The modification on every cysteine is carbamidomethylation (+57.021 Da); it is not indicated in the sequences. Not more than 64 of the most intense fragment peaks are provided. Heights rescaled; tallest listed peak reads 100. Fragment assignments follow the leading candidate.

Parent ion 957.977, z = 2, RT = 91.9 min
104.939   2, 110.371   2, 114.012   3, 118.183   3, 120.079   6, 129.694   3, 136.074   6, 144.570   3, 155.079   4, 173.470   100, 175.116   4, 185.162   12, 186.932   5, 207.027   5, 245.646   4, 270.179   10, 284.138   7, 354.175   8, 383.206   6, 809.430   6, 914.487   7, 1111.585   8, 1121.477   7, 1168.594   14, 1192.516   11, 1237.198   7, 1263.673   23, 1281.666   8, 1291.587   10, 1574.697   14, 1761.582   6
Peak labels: 1121.477 (y9), 1192.516 (y10 +A), 1291.587 (y11 +V), 1574.697 (y13 +PW), 270.179 (b3 +VIG), 185.162 (a2), 383.206 (int(PWV)), 120.079 (immonium F), 136.074 (immonium Y)
ID: VIGAPWVAYYENNFSGK
ID confidence: 90%
Mods: none; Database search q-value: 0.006; Residues the ladder does not order: V1-G3, P5-W6, Y9-K17

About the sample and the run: The sample analysed here came from Labeo rohita. Sample conditions: material: intestine tissue; treatment: vehicle (PBS injection); time: 48 hours post infection. Peptides were generated by digestion with trypsin. Spectra were recorded on Orbitrap Fusion using HCD fragmentation.